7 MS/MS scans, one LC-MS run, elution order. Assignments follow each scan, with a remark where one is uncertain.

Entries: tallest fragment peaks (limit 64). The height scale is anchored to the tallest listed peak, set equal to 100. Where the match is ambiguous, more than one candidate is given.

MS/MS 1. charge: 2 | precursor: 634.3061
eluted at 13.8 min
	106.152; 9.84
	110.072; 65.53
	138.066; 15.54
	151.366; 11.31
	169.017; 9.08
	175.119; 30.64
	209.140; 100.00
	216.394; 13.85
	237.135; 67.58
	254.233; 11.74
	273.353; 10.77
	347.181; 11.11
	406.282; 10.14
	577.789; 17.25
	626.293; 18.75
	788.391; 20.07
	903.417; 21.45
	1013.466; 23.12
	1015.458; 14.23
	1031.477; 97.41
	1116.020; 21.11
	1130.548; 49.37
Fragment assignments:
* 175.119 = y1 +R
* 788.391 = y7
* 903.417 = y8 +D
* 1031.477 = y9 +Q
* 1130.548 = y10 +V
* 237.135 = b2 +HV
* 1013.466 = y9-H2O
* 347.181 = b3-H2O
* 209.140 = a2
* 110.072 = immonium H
Ranking: {"HVQDNAEEAVR": "95%"}
PTMs: none; Calculated mass: 1266.5953 Da; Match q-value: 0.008; Protein's organism: Mycobacterium tuberculosis; Neutral mass: 1266.598 Da

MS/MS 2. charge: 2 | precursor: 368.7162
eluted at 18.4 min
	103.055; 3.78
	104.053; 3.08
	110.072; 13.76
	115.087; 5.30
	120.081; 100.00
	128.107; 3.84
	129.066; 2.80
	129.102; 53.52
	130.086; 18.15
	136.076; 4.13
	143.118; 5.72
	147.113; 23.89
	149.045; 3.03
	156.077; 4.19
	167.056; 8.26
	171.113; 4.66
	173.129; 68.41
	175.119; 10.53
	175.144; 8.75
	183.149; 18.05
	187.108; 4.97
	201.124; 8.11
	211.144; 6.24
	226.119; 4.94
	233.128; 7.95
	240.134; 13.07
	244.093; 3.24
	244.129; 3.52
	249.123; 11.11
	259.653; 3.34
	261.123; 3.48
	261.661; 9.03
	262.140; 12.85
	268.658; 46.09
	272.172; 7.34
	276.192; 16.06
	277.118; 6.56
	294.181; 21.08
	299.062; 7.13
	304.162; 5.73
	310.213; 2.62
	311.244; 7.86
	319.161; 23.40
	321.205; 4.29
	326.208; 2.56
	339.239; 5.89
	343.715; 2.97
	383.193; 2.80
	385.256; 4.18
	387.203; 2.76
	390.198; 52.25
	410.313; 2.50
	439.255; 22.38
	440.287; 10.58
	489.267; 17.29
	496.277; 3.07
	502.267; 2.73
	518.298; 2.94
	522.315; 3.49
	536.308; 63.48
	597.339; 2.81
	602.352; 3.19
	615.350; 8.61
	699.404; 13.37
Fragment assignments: nothing assigned
Ranking: unassigned
Neutral mass: 735.418 Da
Some peaks fit a peptide that may have been co-isolated: FEKPIVAGDK (3+), giving y1 147.113, y2 262.140, b2 277.118, y3 319.161, y4 390.198, y5 489.267, b4 502.267, y6 602.352, b5 615.350, y7 699.404

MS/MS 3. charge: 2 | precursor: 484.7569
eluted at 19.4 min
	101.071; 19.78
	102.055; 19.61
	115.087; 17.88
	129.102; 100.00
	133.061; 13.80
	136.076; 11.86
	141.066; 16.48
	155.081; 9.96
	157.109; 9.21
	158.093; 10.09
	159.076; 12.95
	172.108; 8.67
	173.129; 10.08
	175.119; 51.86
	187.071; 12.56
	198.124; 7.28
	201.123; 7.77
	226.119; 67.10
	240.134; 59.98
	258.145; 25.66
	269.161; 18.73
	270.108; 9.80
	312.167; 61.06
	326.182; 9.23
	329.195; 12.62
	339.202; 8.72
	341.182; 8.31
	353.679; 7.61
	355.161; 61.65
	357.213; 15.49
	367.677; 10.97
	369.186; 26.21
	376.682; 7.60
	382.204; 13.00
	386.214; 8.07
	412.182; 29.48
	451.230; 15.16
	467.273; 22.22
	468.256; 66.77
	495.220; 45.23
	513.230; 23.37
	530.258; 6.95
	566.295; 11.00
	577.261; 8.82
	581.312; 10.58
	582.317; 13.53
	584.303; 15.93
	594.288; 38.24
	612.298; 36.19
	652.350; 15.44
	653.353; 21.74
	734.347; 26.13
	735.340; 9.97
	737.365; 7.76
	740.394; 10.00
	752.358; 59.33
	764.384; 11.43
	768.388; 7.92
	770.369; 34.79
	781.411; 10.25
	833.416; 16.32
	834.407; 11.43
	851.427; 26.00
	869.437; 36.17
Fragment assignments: nothing assigned
Ranking: not identified
Neutral mass: 967.499 Da

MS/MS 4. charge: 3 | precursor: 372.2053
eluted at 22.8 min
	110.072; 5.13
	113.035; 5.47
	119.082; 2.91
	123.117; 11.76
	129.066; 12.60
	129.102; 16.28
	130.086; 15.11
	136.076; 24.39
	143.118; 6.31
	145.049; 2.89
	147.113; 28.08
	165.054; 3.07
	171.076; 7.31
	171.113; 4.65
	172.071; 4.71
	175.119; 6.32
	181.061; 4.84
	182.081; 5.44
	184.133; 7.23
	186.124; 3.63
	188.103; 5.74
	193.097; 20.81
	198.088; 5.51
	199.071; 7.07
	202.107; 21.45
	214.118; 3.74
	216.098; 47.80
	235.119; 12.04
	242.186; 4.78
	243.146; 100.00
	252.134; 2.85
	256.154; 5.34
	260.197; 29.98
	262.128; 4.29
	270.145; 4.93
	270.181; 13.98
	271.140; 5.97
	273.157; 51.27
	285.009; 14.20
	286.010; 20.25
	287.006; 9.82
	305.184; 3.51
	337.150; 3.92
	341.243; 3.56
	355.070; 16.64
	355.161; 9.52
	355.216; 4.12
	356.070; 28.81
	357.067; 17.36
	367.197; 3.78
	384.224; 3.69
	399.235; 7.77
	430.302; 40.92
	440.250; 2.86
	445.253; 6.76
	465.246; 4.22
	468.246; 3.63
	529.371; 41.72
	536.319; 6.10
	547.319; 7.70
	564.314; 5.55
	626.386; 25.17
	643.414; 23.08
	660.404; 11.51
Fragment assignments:
* 175.119 = y1 +R
* 547.319 = y5
* 660.404 = y6 +L
* 399.235 = y7 2+ +H
* 193.097 = a2
* 110.072 = immonium H
* 136.076 = immonium Y
Ranking: {"GYPHLTATVR": "50%"}
Neutral mass: 1113.594 Da

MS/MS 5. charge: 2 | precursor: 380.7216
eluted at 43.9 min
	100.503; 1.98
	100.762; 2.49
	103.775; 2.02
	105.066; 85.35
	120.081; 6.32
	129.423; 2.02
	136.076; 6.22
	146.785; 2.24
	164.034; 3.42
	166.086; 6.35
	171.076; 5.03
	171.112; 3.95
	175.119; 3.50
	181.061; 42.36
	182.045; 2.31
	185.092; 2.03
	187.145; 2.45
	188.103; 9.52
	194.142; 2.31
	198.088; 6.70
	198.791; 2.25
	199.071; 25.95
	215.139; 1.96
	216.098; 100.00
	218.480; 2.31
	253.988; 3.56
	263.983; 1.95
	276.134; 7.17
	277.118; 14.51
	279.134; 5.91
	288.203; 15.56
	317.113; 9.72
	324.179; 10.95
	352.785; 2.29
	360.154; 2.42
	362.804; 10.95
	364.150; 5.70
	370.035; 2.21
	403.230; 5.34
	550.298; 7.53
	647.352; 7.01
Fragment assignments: nothing assigned
Ranking: unknown
Neutral mass: 759.429 Da

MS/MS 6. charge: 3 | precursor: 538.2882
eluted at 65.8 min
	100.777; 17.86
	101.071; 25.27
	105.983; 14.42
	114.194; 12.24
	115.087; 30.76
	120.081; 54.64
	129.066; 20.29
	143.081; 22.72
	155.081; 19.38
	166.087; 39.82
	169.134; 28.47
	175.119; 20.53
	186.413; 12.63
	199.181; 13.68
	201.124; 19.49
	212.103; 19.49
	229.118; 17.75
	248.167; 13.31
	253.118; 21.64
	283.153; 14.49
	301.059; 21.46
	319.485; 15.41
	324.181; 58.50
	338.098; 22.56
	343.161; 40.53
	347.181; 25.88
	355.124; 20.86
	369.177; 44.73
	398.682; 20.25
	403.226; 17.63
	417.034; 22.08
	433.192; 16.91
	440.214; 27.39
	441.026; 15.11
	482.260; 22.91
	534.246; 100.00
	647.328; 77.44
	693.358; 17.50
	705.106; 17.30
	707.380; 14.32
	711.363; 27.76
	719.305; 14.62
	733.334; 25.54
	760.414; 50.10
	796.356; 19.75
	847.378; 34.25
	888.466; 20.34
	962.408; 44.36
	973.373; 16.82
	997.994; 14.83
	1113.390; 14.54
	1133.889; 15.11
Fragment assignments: nothing assigned
Ranking: unassigned
Neutral mass: 1611.843 Da

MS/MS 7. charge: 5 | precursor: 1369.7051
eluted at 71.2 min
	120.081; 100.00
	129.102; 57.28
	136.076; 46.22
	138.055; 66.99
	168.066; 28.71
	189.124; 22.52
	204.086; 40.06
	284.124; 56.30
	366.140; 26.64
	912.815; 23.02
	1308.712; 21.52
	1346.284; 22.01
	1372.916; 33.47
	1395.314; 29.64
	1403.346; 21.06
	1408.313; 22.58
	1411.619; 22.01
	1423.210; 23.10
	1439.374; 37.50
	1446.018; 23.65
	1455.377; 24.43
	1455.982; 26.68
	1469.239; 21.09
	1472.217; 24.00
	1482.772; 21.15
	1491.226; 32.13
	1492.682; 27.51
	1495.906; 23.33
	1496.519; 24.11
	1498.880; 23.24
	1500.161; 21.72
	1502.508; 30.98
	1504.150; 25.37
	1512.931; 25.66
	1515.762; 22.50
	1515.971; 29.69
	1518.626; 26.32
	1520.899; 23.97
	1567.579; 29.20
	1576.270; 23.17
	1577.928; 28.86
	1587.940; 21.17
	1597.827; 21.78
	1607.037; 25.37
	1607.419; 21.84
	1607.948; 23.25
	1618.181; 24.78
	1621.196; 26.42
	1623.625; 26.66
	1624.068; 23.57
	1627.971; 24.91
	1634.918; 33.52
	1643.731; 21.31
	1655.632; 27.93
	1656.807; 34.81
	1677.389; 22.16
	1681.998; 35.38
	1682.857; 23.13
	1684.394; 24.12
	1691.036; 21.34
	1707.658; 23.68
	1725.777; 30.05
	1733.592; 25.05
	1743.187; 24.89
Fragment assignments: nothing assigned
Ranking: not identified
Neutral mass: 6843.489 Da

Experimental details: The study covers Homo sapiens and Mycobacterium tuberculosis H37Rv. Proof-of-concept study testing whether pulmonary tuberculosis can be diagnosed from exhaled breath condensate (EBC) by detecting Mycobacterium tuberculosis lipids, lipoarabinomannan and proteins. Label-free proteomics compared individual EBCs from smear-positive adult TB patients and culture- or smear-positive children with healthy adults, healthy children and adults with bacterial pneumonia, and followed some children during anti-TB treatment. The sample: material: exhaled breath condensate; extract: total protein, trypsin digest. Proteolytic enzyme: trypsin. Instrument for these spectra: Q Exactive HF-X.